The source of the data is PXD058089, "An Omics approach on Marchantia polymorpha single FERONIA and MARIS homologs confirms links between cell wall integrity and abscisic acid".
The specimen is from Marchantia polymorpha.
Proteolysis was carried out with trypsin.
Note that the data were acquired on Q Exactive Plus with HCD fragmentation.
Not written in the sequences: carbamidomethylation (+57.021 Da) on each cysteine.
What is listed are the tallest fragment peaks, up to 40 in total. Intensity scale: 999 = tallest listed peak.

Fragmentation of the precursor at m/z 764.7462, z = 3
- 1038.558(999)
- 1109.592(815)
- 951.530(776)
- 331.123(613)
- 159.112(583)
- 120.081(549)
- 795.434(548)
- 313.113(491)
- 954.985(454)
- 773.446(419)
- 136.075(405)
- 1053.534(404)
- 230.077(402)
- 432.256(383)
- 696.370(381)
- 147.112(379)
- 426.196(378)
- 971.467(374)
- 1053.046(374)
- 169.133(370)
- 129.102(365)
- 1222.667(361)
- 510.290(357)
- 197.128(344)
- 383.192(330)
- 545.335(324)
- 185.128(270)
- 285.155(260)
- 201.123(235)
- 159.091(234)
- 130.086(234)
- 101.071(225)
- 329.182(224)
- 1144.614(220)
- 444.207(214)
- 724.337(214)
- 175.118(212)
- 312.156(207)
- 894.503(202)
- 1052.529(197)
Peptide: DNTIAQVTGAVIASGVVWSLYK, confident
Mods: none
Precursor error: +0.3 ppm
Intensity explained: 63%
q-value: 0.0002
Taxon: Marchantia polymorpha
Residues whose order the peaks leave open: D1-N2, A5-A10, S19-Y21
What each peak is: 1038.558: y9+, 1109.592: y10+, 951.530: y8+, 331.123: b3+, 795.434: y6+, 313.113: b3-H2O+, 136.075: immonium Y, 230.077: b2+, 696.370: y5+, 147.112: y1+, 426.196: b4-H2O+, 971.467: b10+, 129.102: y1-H2O+, 1222.667: y11+, 510.290: y4+, 185.128: internal IA, 201.123: internal VT, 159.091: immonium W, 130.086: y1-NH3+, 101.071: immonium Q, 329.182: internal NTI, 444.207: b4+, 894.503: y7+, 1052.529: b11-H2O+